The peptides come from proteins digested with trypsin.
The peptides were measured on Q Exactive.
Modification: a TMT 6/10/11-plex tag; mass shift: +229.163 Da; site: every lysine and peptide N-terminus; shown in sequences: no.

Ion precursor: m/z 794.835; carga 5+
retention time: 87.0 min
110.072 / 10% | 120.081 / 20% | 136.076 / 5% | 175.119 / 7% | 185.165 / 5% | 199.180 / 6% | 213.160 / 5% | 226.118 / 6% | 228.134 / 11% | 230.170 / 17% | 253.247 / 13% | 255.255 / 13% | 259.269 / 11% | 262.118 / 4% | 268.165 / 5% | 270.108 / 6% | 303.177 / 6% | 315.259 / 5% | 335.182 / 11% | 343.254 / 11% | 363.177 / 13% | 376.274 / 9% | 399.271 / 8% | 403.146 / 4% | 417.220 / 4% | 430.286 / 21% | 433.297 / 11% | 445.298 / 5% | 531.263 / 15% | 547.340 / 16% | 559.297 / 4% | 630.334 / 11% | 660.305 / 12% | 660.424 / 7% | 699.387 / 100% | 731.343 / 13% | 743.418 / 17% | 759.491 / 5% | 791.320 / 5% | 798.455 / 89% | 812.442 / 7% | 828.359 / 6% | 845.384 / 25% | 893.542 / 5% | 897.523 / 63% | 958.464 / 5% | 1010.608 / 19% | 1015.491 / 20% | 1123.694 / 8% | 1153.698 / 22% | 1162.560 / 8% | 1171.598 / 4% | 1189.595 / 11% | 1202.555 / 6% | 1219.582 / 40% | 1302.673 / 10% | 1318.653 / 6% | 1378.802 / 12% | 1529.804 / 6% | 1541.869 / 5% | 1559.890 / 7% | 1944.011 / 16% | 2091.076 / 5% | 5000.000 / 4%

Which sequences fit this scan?
LSPGDVVIIPAGHPVAISASSNLNLVGFGINAENNQR (99%)

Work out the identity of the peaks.
110.072: imm H; 120.081: imm F; 175.119: y1+; 185.165: int VI-CO; 213.160: int VI; 226.118: int PAG; 228.134: int NL; 230.170: intact tag; 262.118: int GFG; 268.165: int PVA; 270.108: int PGD; 303.177: y2+; 315.259: a1+; 343.254: b1+; 363.177: int PAGH; 417.220: y3+; 430.286: b2+; 531.263: y4+; 559.297: int PAGHPV; 660.305: y5+; 699.387: b5+; 731.343: y6+; 798.455: b6+; 828.359: y7-NH3+; 845.384: y7+; 897.523: b7+; 958.464: y8+; 1010.608: b8+; 1015.491: y9+; 1123.694: b9+; 1162.560: y10+; 1202.555: y11-NH3+; 1219.582: y11+; 1302.673: y25-H2O++; 1318.653: y12+